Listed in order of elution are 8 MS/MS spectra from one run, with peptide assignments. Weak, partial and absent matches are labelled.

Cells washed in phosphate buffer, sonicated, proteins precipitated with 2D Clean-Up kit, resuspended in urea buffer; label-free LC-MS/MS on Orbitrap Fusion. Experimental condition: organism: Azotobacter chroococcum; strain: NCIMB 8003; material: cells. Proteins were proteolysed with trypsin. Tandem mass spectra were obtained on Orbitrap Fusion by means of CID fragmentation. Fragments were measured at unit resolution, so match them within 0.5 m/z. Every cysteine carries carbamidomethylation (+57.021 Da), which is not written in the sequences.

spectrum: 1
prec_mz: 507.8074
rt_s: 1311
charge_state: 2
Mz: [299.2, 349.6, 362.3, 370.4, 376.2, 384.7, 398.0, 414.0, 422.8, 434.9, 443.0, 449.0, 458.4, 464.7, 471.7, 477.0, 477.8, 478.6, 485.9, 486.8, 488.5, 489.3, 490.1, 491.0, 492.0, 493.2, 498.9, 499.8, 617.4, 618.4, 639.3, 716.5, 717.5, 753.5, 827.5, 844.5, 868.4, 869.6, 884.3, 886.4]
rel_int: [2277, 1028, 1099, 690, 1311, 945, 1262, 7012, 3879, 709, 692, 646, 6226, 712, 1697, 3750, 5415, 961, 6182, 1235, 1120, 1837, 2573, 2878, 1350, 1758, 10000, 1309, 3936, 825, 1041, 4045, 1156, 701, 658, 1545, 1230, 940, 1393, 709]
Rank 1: VAQVKINDK (confidence 99%)
Mass error: +13.1 ppm | Explained intensity: 47% | Bond coverage: 8 of 8 | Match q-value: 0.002 | Order not shown by the fragments: none
Explained peaks:
ion	m/z
b3+	299.2
a4+	370.4
y3+	376.2
y7++	422.8
b8++	434.9
y8++	458.4
y4+	489.3
precursor-H2O++	498.9
y5+	617.4
y5+ 13C	618.4
b6+	639.3
y6+	716.5
y6+ 13C	717.5
b7+	753.5
y7-NH3+	827.5
y7+	844.5
b8+	868.4

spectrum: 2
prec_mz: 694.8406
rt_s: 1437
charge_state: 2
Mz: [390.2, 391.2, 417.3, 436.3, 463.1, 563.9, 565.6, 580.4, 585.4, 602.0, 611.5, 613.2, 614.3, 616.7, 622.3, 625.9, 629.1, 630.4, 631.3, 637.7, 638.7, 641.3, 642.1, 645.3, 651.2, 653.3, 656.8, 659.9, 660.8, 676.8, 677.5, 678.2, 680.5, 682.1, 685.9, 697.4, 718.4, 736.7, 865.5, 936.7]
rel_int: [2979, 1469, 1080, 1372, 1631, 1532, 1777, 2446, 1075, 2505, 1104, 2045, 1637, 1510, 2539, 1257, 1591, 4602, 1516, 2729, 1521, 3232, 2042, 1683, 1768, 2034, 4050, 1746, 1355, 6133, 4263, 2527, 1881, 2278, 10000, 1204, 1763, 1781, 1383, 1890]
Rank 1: VSHEAFEQANTR (confidence 80%); something unlisted (confidence 20%)
Explained peaks:
ion	m/z
y3+	390.2
y10++	602.0
y11++	645.3
b6-H2O+	653.3
precursor-H2O++	685.9
y6+	718.4
y7+	865.5

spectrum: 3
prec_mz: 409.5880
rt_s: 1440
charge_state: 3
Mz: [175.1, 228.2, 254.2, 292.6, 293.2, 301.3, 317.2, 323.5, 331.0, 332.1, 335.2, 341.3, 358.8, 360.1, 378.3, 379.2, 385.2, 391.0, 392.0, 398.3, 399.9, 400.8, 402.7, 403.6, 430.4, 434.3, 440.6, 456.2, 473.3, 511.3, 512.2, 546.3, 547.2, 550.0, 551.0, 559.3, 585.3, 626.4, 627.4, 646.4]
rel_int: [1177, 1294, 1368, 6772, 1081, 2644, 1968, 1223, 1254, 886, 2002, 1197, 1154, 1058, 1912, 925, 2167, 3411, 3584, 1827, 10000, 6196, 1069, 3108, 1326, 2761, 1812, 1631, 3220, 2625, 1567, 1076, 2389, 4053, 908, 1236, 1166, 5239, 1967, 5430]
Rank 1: ARLVADQIRGK (confidence 98%)
Mass error: +13.6 ppm | Explained intensity: 29% | Bond coverage: 6 of 10 | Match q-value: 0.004 | Order not shown by the fragments: A1-R2, V4-A5, R9-K11
Explained peaks:
ion	m/z
b2+	228.2
y5++	301.3
b3+	341.3
y6++	358.8
y3+	360.1
precursor-H2O+++	403.6
b8++	434.3
y4-NH3+	456.2
y4+	473.3
b5+	511.3
b6+	626.4
b6+ 13C	627.4

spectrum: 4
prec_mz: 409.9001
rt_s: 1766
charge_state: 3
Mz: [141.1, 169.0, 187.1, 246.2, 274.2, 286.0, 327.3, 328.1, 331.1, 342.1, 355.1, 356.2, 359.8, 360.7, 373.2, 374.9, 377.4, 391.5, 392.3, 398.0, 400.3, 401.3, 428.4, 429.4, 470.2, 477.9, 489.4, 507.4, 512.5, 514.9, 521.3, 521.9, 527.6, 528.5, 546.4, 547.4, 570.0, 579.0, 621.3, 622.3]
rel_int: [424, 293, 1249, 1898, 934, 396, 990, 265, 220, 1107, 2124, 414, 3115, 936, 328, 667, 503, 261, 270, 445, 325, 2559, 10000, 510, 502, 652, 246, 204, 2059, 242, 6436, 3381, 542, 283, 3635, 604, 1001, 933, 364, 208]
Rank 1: ADSVPVEVAGKR (confidence 98%)
Mass error: +13.5 ppm | Explained intensity: 55% | Bond coverage: 5 of 11 | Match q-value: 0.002 | Order not shown by the fragments: V6-R12
Explained peaks:
ion	m/z
b2+	187.1
a3+	246.2
b3+	274.2
b4-H2O+	355.1
b4-H2O+ 13C	356.2
b4+	373.2
y8++	428.4
b5+	470.2
y9++	477.9
y10-H2O++ or y5-H2O+	512.5
y10++	521.3
y11-H2O++	570.0
y11++	579.0

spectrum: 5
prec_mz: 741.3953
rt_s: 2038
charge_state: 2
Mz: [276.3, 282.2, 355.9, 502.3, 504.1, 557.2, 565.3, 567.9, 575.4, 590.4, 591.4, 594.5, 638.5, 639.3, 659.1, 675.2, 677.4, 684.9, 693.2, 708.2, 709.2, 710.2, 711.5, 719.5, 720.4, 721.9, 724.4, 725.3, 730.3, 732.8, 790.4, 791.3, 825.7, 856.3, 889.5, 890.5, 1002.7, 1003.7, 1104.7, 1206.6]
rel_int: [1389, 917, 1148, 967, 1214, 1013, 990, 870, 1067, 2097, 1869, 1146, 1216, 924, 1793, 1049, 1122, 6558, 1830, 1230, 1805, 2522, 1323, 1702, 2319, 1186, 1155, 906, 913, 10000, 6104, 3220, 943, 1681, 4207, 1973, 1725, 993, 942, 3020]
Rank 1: TGYGTLVAEGKETR (confidence 90%)
Mass error: +16.1 ppm | Explained intensity: 49% | Bond coverage: 6 of 13 | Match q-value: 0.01 | Order not shown by the fragments: T1-T5, G10-E12, T13-R14
Explained peaks:
ion	m/z
y2+	276.3
a6+	565.3
b6-H2O+	575.4
y5+	590.4
y6+	719.5
precursor-H2O++	732.8
y7+	790.4
y7+ 13C	791.3
y8+	889.5
y8+ 13C	890.5
y9+	1002.7
y9+ 13C	1003.7
b12+	1206.6

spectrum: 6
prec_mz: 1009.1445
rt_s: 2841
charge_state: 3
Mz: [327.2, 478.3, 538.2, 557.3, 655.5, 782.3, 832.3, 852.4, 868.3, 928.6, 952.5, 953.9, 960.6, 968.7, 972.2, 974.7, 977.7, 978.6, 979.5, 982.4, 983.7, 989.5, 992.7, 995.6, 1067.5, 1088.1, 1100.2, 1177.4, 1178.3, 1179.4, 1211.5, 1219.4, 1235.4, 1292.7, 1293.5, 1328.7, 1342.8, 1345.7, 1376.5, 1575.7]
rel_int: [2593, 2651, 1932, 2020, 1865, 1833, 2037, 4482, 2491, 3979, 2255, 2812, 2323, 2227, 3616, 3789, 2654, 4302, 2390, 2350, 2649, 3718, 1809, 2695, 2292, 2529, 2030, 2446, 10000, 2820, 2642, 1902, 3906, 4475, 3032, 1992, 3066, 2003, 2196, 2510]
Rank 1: GGQTVNDPNAEESRQALDKYCVDMTAR (confidence 60%); something unlisted (confidence 40%)
Explained peaks:
ion	m/z
b4-NH3+	327.2
y4+	478.3
b6+	557.3
b7-NH3+	655.5
y7+	852.4
y24+++	928.6
y16++	972.2
y20++	1177.4
y21++	1235.4

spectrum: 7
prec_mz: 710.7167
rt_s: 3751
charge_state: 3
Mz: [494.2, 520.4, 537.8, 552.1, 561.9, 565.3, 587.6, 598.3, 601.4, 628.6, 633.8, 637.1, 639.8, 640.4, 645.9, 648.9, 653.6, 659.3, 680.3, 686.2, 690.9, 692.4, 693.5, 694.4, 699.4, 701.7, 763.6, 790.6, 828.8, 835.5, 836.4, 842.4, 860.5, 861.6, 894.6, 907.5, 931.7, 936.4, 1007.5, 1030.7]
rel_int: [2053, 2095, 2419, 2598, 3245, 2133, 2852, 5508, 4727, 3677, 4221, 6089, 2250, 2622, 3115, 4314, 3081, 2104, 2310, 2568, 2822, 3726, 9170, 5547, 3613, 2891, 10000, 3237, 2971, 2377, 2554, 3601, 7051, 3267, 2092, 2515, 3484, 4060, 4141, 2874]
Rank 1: SNDLIKHVTDATFEAEVLK (confidence 35%); something unlisted (confidence 65%)
Explained peaks:
ion	m/z
y10++	561.9
b11++	598.3
y7+	835.5
b8+ or y16++	907.5
y8+	936.4
y9+	1007.5

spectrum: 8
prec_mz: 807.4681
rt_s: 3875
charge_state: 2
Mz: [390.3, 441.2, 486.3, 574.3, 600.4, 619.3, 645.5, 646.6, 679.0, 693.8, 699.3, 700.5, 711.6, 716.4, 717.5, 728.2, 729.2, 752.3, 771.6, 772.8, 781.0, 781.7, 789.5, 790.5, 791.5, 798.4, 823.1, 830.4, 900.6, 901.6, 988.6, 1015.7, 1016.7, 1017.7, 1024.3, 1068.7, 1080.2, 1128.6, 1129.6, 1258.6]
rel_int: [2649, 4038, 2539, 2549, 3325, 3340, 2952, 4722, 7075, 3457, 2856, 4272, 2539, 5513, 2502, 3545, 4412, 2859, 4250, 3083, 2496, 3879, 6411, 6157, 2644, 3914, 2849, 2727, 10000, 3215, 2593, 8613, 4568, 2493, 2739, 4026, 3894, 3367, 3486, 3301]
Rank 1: GTVVEIDALAAAIKDK (confidence 95%)
Mass error: +11.2 ppm | Explained intensity: 40% | Bond coverage: 8 of 15 | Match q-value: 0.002 | Order not shown by the fragments: G1-V3, V4-E5, A8-L9, A12-I13, K14-K16
Explained peaks:
ion	m/z
y3+	390.3
b5+	486.3
y5+	574.3
y6+	645.5
y13++	679.0
y7-NH3+	699.3
y7+	716.4
y7+ 13C	717.5
precursor-H2O++	798.4
y9+	900.6
y9+ 13C	901.6
y10+	1015.7
y10+ 13C	1016.7
y11+	1128.6